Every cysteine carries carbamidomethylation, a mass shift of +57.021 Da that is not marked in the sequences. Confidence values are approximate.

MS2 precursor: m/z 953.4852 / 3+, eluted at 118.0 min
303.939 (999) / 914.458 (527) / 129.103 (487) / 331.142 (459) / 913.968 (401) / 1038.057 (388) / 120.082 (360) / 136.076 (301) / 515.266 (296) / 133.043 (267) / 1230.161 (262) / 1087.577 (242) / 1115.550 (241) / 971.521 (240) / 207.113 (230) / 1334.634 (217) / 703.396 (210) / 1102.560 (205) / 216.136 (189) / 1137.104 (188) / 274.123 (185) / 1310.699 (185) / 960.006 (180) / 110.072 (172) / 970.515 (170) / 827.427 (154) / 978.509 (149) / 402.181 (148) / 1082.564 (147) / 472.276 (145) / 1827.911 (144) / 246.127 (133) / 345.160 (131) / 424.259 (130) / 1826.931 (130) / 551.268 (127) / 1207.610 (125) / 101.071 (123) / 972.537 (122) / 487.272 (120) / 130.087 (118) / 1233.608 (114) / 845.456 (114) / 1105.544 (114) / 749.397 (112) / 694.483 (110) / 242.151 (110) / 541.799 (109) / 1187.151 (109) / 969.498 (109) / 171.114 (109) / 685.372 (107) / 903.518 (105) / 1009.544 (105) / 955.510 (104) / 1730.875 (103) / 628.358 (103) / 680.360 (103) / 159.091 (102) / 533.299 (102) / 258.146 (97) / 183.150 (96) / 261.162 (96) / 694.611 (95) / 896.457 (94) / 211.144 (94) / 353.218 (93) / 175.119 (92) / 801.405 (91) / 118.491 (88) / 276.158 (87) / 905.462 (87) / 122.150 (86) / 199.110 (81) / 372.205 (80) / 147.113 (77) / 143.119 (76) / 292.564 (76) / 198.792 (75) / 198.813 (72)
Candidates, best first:
1) GICIALGMSKPPANITMFQFFSGIEK at M+1: 65%
2) GICIALGMSKPPAN[+0.9840]ITMFQFFSGIEK: 20%
Protein: Protein FAM98A (Fam98a, Q3TJZ6); Protein positions: 148-173; Neutral mass: 2857.434 Da (M+1 peak)
Marked peaks for the leading candidate:
* 147.113 = y1 +K
* 276.158 = y2 +E
* 533.299 = y5 +SGI
* 680.360 = y6 +F
* 827.427 = y7 +F
* 1102.560 = y9 +FQ
* 1233.608 = y10 +M
* 1334.634 = y11 +T
* 1826.931 = y16
* 913.968 = y16 2+
* 1115.550 = y20 2+
* 1207.610 = y22 2+ +AL
* 896.457 = y24 3+ +CI
* 171.114 = b2 +GI
* 331.142 = b3 +C
* 515.266 = b5 +IA
* 628.358 = b6 +L
* 685.372 = b7 +G
* 129.103 = y1-H2O
* 130.087 = y1-NH3
* 258.146 = y2-H2O
* 905.462 = y16-NH3 2+
* 969.498 = y17-NH3 2+
* 143.119 = a2
* 487.272 = a5
* 242.151 = ALG internal
* 345.160 = CIA internal
* 101.071 = imm Q
* 120.082 = imm F
* 133.043 = imm C(cam)

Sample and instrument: This one is from Mus musculus. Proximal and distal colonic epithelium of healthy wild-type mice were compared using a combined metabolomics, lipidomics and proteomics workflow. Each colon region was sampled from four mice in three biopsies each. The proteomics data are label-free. The sample: genotype: wild type; health: healthy. The proteins were cleaved with trypsin. Mass spectrometer: Q Exactive HF-X. Fragmentation method: HCD.